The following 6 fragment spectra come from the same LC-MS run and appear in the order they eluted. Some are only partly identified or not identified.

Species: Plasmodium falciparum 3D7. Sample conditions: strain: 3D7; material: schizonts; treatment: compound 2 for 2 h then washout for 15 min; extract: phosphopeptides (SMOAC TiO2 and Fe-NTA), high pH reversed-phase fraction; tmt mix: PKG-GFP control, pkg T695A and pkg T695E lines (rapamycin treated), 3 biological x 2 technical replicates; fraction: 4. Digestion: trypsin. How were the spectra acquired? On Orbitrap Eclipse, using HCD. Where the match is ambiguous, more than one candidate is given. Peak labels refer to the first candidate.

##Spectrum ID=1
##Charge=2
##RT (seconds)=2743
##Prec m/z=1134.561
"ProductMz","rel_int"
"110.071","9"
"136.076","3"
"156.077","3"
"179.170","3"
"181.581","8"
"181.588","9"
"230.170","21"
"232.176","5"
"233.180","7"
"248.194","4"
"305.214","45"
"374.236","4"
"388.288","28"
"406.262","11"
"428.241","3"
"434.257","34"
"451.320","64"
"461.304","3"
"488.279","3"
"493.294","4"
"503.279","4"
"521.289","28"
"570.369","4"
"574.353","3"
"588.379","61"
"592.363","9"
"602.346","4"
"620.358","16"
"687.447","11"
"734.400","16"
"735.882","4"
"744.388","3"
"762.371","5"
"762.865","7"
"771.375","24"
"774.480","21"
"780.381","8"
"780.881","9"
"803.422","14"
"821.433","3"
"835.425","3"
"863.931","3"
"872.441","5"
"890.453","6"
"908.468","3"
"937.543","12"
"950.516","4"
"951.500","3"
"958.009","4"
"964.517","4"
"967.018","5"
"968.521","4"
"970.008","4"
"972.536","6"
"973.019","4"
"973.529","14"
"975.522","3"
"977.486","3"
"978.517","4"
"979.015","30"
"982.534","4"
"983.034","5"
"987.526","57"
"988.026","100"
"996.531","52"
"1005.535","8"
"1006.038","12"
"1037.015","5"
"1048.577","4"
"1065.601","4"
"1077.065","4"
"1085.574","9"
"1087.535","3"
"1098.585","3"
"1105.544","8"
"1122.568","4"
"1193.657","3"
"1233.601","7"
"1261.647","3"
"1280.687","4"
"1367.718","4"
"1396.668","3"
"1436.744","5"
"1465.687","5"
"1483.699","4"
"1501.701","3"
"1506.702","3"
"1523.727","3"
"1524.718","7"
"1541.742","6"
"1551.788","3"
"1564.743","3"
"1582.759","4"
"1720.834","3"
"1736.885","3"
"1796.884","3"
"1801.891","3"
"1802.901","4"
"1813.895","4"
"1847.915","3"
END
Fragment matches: immonium H at 110.071, immonium Y at 136.076, cleaved tag at 305.214, a1 at 406.262, b1 at 434.257, y1 at 451.320, a2 at 493.294, b2-H2O at 503.279, b2 at 521.289, y2-H2O at 570.369, y2 at 588.379, a3 at 592.363, b3-H2O at 602.346, b3 at 620.358, y3 at 687.447, b4 at 734.400, y4 at 774.480, b5-H2O at 803.422, b5 at 821.433, b6-H3PO4 at 890.453, y5 at 937.543, b7-H3PO4 at 977.486, y6-NH3 at 1048.577, y6 at 1065.601, precursor-H3PO4 2+ at 1085.574, b8-H3PO4 at 1105.544, y7 at 1193.657, b9-H3PO4 at 1233.601, y8 at 1280.687, b10-H3PO4 at 1396.668, y10-H3PO4 at 1436.744, b11-H3PO4 at 1483.699, b12-H3PO4 at 1582.759, y13-H3PO4 at 1736.885
Leading candidate: (tmtpro)-ESVNSS(ph)SQQYSVHK(tmtpro) [0.55] or (tmtpro)-ESVNSSS(ph)QQYSVHK(tmtpro) [0.25] or (tmtpro)-ESVNS(ph)SSQQYSVHK(tmtpro) [0.20]
Too few site-determining ions to place the modification firmly.
Source protein: Glideosome-associated protein 40, putative (PF3D7_0515700, Q8I3V1); Neutral mass: 2267.107 Da

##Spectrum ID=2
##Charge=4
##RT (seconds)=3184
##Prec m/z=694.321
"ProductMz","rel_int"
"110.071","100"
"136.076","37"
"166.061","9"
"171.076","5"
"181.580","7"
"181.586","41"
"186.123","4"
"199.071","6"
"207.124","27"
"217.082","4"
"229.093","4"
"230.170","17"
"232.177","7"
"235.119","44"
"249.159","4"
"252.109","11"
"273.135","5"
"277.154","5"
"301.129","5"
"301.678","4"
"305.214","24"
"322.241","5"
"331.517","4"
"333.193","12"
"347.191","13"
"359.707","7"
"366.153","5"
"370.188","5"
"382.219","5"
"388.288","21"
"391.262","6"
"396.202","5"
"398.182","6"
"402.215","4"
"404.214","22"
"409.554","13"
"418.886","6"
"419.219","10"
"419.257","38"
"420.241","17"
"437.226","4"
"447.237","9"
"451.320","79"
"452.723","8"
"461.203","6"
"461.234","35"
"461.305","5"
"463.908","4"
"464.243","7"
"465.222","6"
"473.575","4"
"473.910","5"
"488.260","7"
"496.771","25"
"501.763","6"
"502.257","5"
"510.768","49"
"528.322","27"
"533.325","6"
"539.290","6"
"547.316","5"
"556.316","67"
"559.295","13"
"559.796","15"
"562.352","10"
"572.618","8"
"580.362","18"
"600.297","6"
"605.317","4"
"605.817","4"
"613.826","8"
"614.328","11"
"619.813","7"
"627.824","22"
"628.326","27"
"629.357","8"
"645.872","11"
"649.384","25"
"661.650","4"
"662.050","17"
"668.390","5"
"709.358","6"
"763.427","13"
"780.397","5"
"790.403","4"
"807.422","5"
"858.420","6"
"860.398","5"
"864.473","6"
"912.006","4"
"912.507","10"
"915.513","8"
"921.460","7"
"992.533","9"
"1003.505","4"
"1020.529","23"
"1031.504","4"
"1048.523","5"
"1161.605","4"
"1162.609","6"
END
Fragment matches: immonium H at 110.071, immonium Y at 136.076, internal DT-H2O at 199.071, internal PH-CO at 207.124, internal DT at 217.082, internal NN at 229.093, internal PH at 235.119, internal YI-CO at 249.159, internal HN at 252.109, internal HY-CO at 273.135, internal YI at 277.154, internal HY at 301.129, cleaved tag at 305.214, b3 2+ at 347.191, internal HNN at 366.153, y4-H3PO4 2+ at 382.219, a1 at 391.262, internal PHY at 398.182, b4 2+ at 404.214, b8 3+ at 418.886, b1 at 419.257, y1 at 451.320, b5-NH3 2+ at 452.723, b5 2+ at 461.234, internal HNNV at 465.222, b6-H2O 2+ at 501.763, b6-NH3 2+ at 502.257, b6 2+ at 510.768, a2 at 528.322, b2-NH3 at 539.290, b2 at 556.316, b7 2+ at 559.295, b7 2+ isotope at 559.796, y2-H2O at 562.352, y2 at 580.362, b8 2+ at 627.824, b8 2+ isotope at 628.326, y3-H3PO4 at 649.384, b9 2+ at 709.358, y4-H3PO4 at 763.427, b4 at 807.422, y5-H3PO4 at 864.473, b5 at 921.460, a6 at 992.533, b6-NH3 at 1003.505, b6 at 1020.529
Leading candidate: (tmtpro)-NHHNNVPHYIS(ph)DTNS(ph)EK(tmtpro) [0.90] or (tmtpro)-NHHNNVPHYISDT(ph)NS(ph)EK(tmtpro) [0.05]
Too few site-determining ions to place the modification firmly.
Calculated mass: 2773.2508 Da; Source protein: Uncharacterized protein (PF3D7_1227600, Q8I5E2); Neutral mass: 2773.255 Da; Residues whose order the peaks leave open: I10-S15

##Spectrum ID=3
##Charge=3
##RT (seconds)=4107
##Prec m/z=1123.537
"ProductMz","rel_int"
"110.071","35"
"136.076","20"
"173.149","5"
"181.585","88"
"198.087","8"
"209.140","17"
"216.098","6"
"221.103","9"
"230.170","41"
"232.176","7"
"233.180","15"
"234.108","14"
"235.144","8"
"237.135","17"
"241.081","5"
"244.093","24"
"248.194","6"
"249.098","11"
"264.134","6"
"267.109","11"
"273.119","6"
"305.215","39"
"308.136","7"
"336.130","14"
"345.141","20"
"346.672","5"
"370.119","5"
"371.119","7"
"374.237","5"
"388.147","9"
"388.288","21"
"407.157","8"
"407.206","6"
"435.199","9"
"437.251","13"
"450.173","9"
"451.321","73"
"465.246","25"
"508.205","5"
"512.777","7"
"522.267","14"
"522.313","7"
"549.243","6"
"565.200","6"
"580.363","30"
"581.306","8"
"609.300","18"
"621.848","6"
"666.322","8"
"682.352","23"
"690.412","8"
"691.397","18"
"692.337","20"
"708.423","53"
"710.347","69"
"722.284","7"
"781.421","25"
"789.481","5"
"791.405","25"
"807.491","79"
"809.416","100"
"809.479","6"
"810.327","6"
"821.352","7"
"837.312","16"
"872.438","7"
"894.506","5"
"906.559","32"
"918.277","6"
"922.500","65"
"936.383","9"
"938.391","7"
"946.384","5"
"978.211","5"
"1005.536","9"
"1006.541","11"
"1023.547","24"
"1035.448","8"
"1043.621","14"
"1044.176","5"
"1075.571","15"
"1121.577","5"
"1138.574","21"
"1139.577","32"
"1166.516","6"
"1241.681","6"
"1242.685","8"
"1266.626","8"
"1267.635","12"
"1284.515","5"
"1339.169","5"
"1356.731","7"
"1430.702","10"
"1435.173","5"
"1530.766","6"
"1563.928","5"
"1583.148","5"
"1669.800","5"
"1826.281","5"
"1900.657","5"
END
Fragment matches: immonium H at 110.071, immonium Y at 136.076, internal HV-CO at 209.140, internal DQ-CO at 216.098, internal HV at 237.135, internal DQ at 244.093, internal EH-H2O at 249.098, internal EH at 267.109, internal SGQ at 273.119, cleaved tag at 305.215, internal TDQ at 345.141, internal SGQD at 388.147, internal DQY at 407.157, a1 at 437.251, y1 at 451.321, b1 at 465.246, internal TDQY at 508.205, b2 at 522.267, y6 2+ at 522.313, y2 at 580.363, a3 at 581.306, b3 at 609.300, a4 at 682.352, y3-H2O at 690.412, y3-NH3 at 691.397, b4-H2O at 692.337, y3 at 708.423, b4 at 710.347, a5 at 781.421, y4-H2O at 789.481, b5-H2O at 791.405, y4 at 807.491, b5 at 809.416, a6 at 894.506, y5 at 906.559, b6 at 922.500, b7-H2O at 1005.536, b7-H2O isotope at 1006.541, b7 at 1023.547, y6 at 1043.621, b8 at 1138.574, y8-H3PO4 at 1241.681, y8-H3PO4 isotope at 1242.685, b9 at 1266.626, b9 isotope at 1267.635
Leading candidate: (tmtpro)-C(cam)GSTVITDQYVSGQDNS(ph)EHVVQEK(tmtpro) [0.60] or (tmtpro)-C(cam)GSTVITDQYVS(ph)GQDNSEHVVQEK(tmtpro) [0.30] or (tmtpro)-C(cam)GSTVITDQY(ph)VSGQDNSEHVVQEK(tmtpro) [0.05]
Too few site-determining ions to place the modification firmly.
Source protein: DNA/RNA-binding protein ALBA1 (ALBA1, Q8IAX8); Neutral mass: 3367.589 Da

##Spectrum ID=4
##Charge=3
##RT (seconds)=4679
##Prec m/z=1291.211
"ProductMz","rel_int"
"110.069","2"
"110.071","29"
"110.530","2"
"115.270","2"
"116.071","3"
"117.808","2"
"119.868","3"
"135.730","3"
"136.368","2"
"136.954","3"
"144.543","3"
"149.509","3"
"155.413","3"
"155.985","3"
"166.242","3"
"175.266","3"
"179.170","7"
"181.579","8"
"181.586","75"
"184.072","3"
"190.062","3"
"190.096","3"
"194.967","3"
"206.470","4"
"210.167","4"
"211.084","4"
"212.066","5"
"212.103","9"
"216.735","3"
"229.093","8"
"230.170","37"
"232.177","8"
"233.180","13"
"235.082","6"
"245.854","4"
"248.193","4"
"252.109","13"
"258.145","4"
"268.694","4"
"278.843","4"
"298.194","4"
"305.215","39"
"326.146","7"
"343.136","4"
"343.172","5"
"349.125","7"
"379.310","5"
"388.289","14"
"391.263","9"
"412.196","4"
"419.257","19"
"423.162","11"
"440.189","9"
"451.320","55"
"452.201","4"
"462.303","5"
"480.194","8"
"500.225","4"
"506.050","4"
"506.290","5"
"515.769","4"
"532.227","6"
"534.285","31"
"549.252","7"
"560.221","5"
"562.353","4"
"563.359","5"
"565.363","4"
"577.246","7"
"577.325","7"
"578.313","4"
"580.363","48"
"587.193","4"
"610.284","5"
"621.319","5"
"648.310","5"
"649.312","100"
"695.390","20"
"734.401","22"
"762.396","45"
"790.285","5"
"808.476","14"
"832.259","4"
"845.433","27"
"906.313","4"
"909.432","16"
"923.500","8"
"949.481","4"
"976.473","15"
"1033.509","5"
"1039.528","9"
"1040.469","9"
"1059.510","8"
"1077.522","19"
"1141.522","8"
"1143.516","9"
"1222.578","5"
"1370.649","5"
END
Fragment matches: immonium H at 110.071, internal PN at 212.103, internal NN at 229.093, internal NH at 252.109, cleaved tag at 305.215, internal PNN at 326.146, internal NNN at 343.136, a1 at 391.263, b1 at 419.257, internal PNNN at 440.189, y1 at 451.320, internal NNNH at 480.194, a2 at 506.290, b2 at 534.285, y2-H2O at 562.353, internal PNNNH at 577.246, y2 at 580.363, a3 at 621.319, b3 at 649.312, y3 at 695.390, a4 at 734.401, b4 at 762.396, y4 at 808.476, b5-CH4SO at 845.433, b5 at 909.432, y5 at 923.500, b6-CH4SO at 976.473, b6 at 1040.469, b7-CH4SO at 1077.522, b7 at 1141.522, y8-H3PO4 at 1222.578
Leading candidate: (tmtpro)-NDDIM(ox)MTPNNNHNNNTEDFS(ph)DDDLDEK(tmtpro) [0.90] or (tmtpro)-NDDIM(ox)MTPNNNHNNNT(ph)EDFSDDDLDEK(tmtpro) [0.05]
Too few site-determining ions to place the modification firmly.
Calculated mass: 3870.6119 Da; Source protein: Transportin (PF3D7_0627700, C6KTB3); Neutral mass: 3870.611 Da; Residues whose order the peaks leave open: P8-D22

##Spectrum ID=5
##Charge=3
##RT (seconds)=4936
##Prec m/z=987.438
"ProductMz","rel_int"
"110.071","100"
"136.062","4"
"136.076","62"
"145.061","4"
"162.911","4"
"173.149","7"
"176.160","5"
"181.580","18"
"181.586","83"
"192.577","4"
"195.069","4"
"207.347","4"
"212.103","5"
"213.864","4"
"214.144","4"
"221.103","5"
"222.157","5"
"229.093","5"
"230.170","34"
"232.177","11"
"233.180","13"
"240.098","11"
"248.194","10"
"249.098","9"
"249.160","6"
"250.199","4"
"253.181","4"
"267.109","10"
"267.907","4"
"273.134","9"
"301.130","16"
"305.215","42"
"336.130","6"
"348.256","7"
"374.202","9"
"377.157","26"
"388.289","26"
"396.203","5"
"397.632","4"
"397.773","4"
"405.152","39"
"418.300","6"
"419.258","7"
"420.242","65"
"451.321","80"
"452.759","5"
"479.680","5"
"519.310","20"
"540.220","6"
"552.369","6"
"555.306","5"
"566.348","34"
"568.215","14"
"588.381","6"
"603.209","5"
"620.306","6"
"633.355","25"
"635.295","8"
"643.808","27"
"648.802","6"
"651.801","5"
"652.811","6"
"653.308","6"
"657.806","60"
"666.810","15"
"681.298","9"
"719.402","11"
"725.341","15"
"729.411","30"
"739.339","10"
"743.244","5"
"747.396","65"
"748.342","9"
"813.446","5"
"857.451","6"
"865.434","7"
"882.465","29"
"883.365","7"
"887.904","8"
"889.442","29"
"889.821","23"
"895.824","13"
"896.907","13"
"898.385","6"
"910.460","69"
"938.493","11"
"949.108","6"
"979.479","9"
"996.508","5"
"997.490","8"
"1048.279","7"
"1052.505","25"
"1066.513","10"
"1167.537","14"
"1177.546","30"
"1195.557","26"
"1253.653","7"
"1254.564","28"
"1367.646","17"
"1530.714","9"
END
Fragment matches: immonium H at 110.071, immonium Y at 136.076, internal NN at 229.093, internal EH-H2O at 249.098, internal EH at 267.109, internal HY-CO at 273.134, internal HY at 301.130, cleaved tag at 305.215, b1 at 420.242, y1 at 451.321, b2 at 519.310, y2 at 566.348, b3 at 633.355, b9-H3PO4 2+ at 666.810, a4 at 719.402, y3 at 729.411, b4 at 747.396, b10-H3PO4 2+ at 748.342, a5 at 882.465, y4 at 889.442, b5 at 910.460, b6-H2O at 979.479, b6 at 997.490, y5 at 1052.505, b7-H3PO4 at 1066.513, y6 at 1167.537, b8-H3PO4 at 1195.557, y7 at 1254.564, y8 at 1367.646, y9 at 1530.714
Leading candidate: (tmtpro)-DVNNYSS(ph)EHYLSDYC(cam)YDK(tmtpro) [0.95]
Calculated mass: 2959.2869 Da; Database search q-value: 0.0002; Source protein: Basal complex protein BCP1 (PF3D7_1436200, Q8ILA2); Neutral mass: 2959.292 Da; Residues whose order the peaks leave open: S7-H9

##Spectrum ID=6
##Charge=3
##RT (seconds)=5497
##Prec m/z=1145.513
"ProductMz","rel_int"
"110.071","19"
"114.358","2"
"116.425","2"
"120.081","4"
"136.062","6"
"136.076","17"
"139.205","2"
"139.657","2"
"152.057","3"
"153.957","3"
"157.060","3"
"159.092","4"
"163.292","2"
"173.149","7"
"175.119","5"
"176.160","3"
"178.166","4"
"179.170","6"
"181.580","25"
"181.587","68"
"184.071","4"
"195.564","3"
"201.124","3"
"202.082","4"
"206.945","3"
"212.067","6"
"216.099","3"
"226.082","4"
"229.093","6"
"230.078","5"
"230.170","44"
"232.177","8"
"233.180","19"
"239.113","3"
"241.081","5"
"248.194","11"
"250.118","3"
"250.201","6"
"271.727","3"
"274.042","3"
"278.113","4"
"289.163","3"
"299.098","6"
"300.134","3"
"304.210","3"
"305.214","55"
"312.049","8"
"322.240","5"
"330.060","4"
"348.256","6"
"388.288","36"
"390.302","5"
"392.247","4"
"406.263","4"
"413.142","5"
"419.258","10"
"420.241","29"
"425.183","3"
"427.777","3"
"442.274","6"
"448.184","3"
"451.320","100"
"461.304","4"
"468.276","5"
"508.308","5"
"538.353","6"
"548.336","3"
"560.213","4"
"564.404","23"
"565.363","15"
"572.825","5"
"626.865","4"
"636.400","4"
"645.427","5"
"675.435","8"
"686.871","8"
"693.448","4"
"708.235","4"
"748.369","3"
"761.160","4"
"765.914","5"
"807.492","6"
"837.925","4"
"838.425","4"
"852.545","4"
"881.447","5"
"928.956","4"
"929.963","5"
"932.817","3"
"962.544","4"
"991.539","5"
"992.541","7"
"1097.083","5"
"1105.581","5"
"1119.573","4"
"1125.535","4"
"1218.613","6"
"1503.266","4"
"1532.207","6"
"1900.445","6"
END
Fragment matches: immonium Y at 136.076, immonium W at 159.092, cleaved tag at 305.214, a1 at 392.247, b1 at 420.241, y1 at 451.320, b3 2+ at 508.308, y2 at 564.404, b4 2+ at 572.825, y3-H2O at 675.435, b6 2+ at 686.871, y3 at 693.448, y4 at 807.492, b2 at 852.545, b10-H3PO4 2+ at 928.956, y6-H3PO4 at 991.539, y7-H3PO4 at 1105.581
Leading candidate: (tmtpro)-DK(tmtpro)YENNWDS(ph)NNYNS(ph)DNEIK(tmtpro) [0.90]
Calculated mass: 3433.5323 Da; Source protein: Rhoptry neck protein 2 (PF3D7_1452000, Q8IKV6); Neutral mass: 3433.517 Da; Residues whose order the peaks leave open: W7-D15